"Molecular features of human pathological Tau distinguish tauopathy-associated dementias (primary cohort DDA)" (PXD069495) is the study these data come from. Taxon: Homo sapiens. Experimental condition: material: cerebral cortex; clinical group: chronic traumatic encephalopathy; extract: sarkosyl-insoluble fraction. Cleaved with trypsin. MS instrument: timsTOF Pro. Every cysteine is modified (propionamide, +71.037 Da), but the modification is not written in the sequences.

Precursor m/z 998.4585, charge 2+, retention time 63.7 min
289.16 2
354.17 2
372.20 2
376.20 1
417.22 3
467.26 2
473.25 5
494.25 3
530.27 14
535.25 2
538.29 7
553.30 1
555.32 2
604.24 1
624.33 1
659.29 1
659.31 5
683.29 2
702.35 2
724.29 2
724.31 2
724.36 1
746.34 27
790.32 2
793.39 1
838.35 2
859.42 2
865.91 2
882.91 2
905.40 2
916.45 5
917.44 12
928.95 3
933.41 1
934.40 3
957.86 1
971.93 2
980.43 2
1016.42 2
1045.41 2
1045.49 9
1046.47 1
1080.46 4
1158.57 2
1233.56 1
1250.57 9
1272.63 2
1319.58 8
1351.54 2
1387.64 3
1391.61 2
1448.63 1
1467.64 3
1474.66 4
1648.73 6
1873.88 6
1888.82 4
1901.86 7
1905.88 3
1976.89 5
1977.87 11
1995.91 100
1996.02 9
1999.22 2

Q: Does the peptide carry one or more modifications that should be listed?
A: No modification to report.

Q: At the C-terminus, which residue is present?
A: That is arginine (R).

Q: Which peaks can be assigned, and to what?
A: 289.16 y2 +NR; 376.20 y3 +S; 473.25 y4 +P; 530.27 y5 +G; 659.31 y6 +E; 746.34 y7 +S; 859.42 y8 +I; 916.45 y9 +G; 1045.49 y10 +E; 1158.57 y11 +L; 1272.63 y12 +N; 1387.64 y13 +D; 1474.66 y14 +S; 1648.73 y15 +C; 724.29 b6; 838.35 b7 +N; 1080.46 b9 +LE; 1250.57 b11 +GI; 933.41 b8-H2O; 934.40 b8-NH3; 1233.56 b11-NH3; 1319.58 b12-H2O; 1448.63 b13-H2O; 1995.91 precursor

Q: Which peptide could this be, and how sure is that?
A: FSLCSDNLEGISEGPSNR
Estimated confidence: near certain
Also possible: n/a

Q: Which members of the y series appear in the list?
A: y2, y3, y4, y5, y6, y7, y8, y9, y10, y11, y12, y13, y14 and y15.